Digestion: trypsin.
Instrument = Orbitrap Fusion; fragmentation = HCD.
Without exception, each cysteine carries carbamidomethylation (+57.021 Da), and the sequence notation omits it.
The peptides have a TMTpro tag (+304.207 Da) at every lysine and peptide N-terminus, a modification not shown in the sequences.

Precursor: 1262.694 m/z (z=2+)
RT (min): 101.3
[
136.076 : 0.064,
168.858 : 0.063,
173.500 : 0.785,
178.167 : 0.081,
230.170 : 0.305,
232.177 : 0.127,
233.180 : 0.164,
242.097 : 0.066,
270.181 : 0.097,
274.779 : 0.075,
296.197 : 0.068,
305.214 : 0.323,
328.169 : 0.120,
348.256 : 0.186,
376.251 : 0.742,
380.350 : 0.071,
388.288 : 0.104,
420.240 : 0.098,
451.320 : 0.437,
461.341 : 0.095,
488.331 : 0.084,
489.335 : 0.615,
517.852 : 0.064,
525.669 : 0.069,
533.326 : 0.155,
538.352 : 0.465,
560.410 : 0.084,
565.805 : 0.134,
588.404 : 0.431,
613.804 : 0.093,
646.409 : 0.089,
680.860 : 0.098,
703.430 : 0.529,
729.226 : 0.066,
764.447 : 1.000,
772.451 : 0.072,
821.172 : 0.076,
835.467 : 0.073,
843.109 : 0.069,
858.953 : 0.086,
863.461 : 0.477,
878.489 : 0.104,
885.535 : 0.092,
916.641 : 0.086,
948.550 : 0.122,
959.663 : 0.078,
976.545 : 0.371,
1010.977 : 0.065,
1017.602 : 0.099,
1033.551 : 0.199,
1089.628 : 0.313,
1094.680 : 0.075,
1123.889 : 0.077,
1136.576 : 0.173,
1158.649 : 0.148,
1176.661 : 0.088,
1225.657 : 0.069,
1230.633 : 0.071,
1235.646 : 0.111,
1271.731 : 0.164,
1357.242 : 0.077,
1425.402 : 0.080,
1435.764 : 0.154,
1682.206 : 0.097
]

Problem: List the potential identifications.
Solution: AIVDCIISIVEENPESK (99%)

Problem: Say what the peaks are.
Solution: whole tag (305.214); a1 (348.256); b1 (376.251); y1 (451.320); a2 (461.341); b2 (489.335); y2 (538.352); a3 (560.410); b3 (588.404); b4 (703.430); y4 (764.447); a5 (835.467); b5 (863.461); y5 (878.489); a6 (948.550); b6 (976.545); b7 (1089.628); y7 (1136.576); b8-H2O (1158.649); b8 (1176.661); y8 (1235.646); b9-H2O (1271.731); y10 (1435.764)

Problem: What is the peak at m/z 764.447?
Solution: The ion at m/z 764.447 is y4, corresponding to the last 4 residues (PESK), charge 1+.

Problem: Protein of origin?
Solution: Coatomer subunit gamma-2 (Copg2, D4ABY2), residues 415 to 431.

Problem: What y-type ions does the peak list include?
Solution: y1, y2, y4, y5, y7, y8 and y10.